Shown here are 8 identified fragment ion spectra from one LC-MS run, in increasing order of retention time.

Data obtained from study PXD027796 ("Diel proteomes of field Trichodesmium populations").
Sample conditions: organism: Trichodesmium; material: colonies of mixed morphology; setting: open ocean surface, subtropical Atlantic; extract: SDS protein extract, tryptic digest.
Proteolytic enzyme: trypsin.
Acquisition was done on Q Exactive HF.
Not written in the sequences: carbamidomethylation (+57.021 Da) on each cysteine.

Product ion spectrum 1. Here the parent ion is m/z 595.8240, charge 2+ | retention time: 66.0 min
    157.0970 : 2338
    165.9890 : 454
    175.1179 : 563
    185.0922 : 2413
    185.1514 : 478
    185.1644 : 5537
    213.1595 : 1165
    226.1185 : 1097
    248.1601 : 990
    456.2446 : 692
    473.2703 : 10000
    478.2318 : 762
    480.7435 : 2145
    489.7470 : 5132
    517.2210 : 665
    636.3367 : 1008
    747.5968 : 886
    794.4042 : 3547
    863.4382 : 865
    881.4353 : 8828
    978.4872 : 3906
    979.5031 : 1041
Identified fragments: y2 at 248.1601, y4 at 473.2703, y5 at 636.3367, y7 at 794.4042, y8 at 881.4353, y9 at 978.4872, y9 2+ at 489.7470, b2 at 213.1595, y4-NH3 at 456.2446, y9-H2O 2+ at 480.7435, a2 at 185.1644, internal-PS-CO at 157.0970, internal-PS at 185.0922, internal-PQ at 226.1185
Best hit: VLPSGTYPQTK (confidence 99%)
Molecular formula: C54H87N13O17; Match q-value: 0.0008; Measured neutral mass: 1189.633 Da; Residues whose order the peaks leave open: V1-L2, G5-T6, P8-Q9, T10-K11

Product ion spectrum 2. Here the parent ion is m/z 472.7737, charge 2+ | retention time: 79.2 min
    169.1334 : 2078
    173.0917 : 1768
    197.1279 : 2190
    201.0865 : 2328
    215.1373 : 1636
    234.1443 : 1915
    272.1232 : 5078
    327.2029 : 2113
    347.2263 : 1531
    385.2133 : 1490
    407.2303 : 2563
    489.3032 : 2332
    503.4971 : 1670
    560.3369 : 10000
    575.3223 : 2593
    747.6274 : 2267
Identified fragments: y2 at 234.1443, y3 at 347.2263, y5 at 489.3032, y6 at 560.3369, b3 at 272.1232, b4 at 385.2133, internal-AE-CO at 173.0917, internal-AE at 201.0865, internal-IAAA at 327.2029
Best hit: AAEIAAALSK (confidence 99%)
Molecular formula: C41H73N11O14; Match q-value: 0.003; Measured neutral mass: 943.533 Da; Residues whose order the peaks leave open: A1-E3, S9-K10

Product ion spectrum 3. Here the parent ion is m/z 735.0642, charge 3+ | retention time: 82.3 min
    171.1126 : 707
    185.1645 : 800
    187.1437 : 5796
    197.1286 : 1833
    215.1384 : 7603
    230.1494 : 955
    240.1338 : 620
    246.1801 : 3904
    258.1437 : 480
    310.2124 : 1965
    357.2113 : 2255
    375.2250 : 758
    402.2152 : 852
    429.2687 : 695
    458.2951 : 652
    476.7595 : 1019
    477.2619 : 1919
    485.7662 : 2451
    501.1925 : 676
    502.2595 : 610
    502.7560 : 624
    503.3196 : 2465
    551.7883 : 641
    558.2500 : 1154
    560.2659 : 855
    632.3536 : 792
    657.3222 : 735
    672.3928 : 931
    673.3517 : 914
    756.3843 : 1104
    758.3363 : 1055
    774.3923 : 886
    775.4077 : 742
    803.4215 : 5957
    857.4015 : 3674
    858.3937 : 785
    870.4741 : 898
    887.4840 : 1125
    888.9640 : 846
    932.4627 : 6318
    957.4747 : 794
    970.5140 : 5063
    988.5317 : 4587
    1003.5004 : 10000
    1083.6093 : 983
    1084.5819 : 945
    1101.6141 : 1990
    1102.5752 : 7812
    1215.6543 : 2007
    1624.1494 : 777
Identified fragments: y2 at 246.1801, y3 at 375.2250, y4 at 503.3196, y5 at 632.3536, y7 at 803.4215, y7 2+ at 402.2152, y8 at 932.4627, y9 at 1003.5004, y9 2+ at 502.2595, y10 at 1102.5752, y10 2+ at 551.7883, y11 at 1215.6543, b2 at 215.1384, b4 at 429.2687, b6 at 672.3928, b8 at 887.4840, b9 at 988.5317, b10 at 1101.6141, y3-H2O at 357.2113, b2-H2O at 197.1286, b3-H2O at 310.2124, b9-H2O at 970.5140, b9-H2O 2+ at 485.7662, b10-H2O at 1083.6093, b10-NH3 at 1084.5819, a2 at 187.1437, internal-VA at 171.1126, internal-TK at 230.1494, internal-EK-H2O at 240.1338, internal-EK at 258.1437
Best hit: ITITKDNTTIVAEGNEKEVK (confidence 99%)
Molecular formula: C94H163N25O35; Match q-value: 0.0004; Measured neutral mass: 2202.171 Da; Residues whose order the peaks leave open: I1-T2, I3-T4, K5-D6, N7-T8, G14-N15, V19-K20

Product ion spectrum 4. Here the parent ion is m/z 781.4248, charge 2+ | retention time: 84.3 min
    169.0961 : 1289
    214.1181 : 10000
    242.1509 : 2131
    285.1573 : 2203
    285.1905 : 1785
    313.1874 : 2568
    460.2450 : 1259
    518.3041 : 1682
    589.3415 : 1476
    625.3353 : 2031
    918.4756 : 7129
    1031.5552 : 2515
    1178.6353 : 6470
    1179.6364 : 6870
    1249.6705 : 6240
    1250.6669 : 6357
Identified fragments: y4 at 518.3041, y5 at 589.3415, y8 at 918.4756, y9 at 1031.5552, y10 at 1178.6353, y11 at 1249.6705, y11 2+ at 625.3353, b3 at 214.1181, b4 at 313.1874, a4 at 285.1905, internal-AAV at 242.1509, y10 M+1 at 1179.6364, y11 M+1 at 1250.6669
Best hit: AAAVAFINNTASQRK (confidence 99%)
Molecular formula: C67H112N22O21; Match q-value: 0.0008; Measured neutral mass: 1560.835 Da; Residues whose order the peaks leave open: N8-T10, S12-K15

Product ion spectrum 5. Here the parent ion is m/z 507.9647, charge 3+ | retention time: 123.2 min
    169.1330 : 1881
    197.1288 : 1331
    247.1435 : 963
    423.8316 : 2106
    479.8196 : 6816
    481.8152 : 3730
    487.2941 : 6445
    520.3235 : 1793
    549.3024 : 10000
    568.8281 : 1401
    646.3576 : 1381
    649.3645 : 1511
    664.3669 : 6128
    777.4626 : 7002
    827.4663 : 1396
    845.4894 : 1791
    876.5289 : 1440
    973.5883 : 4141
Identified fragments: y6 at 777.4626, y7 at 876.5289, y8 at 973.5883, y8 2+ at 487.2941, y9 2+ at 568.8281, b5 at 549.3024, b6 at 646.3576, internal-PV-CO at 169.1330, internal-PV at 197.1288
Best hit: SGIKYPVIVRFDK (confidence 90%)
Molecular formula: C72H116N18O18; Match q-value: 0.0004; Measured neutral mass: 1520.872 Da; Residues whose order the peaks leave open: S1-K4, I8-K13

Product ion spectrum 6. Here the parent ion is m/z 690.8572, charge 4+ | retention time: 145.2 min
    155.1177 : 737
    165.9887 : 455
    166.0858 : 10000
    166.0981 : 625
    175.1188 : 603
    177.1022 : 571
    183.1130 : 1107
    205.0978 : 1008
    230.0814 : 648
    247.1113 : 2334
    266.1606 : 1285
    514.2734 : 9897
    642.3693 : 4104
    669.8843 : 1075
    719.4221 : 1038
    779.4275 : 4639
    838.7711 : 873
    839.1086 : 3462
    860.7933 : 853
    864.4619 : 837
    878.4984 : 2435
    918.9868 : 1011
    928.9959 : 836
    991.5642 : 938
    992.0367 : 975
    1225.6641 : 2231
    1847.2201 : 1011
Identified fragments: y1 at 175.1188, y4 at 514.2734, y5 at 642.3693, y6 at 779.4275, y7 at 878.4984, y10 at 1225.6641, y11 2+ at 669.8843, y12 2+ at 719.4221, y21 3+ at 838.7711, b2 at 247.1113, y15-NH3 2+ at 918.9868, b2-CH4SO at 183.1130, internal-GF-CO at 177.1022, internal-GF at 205.0978, internal-HK at 266.1606
Best hit: VM(+15.99)GFDNVKQCQVLSFIVHKPNQR (confidence 90%)
Molecular formula: C121H194N36O34S2; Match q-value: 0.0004; Measured neutral mass: 2759.400 Da; Residues whose order the peaks leave open: V1-M2, G3-Q11, S14-I16, P20-Q22

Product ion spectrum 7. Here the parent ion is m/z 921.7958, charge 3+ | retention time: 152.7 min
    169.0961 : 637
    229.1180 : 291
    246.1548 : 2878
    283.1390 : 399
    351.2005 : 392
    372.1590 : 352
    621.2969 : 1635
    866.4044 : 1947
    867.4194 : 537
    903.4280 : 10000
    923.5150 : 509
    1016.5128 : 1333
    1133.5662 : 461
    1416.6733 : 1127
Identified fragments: y2 at 246.1548, y5 at 621.2969, y8 at 903.4280, y9 at 1016.5128, y13 at 1416.6733, b7 at 866.4044, b10 at 1133.5662, internal-PA at 169.0961, internal-PAN at 283.1390
Best hit: DSFKQLM(+15.99)PAVTIGNTQIPANPYDAR (confidence 90%)
Molecular formula: C121H191N33O39S; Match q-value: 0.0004; Measured neutral mass: 2762.366 Da; Residues whose order the peaks leave open: D1-M7, P8-V10, T11-I12, G13-Q16, P18-N20, P21-D23, A24-R25

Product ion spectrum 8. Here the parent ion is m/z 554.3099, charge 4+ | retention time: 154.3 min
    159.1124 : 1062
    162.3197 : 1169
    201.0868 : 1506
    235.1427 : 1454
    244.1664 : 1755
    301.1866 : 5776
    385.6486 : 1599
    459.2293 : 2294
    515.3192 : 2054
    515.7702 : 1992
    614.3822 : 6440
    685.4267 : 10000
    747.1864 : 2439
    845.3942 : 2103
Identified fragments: y2 at 244.1664, y3 at 301.1866, y5 at 515.3192, y6 at 614.3822, y7 at 685.4267, b8 2+ at 459.2293, b9 2+ at 515.7702, internal-AE at 201.0868
Best hit: RALEKGM(+15.99)DILAESVAVTLGPK (confidence 90%)
Molecular formula: C96H168N26O31S; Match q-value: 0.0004; Measured neutral mass: 2213.210 Da; Residues whose order the peaks leave open: R1-D8, L10-V14, T17-L18, P20-K21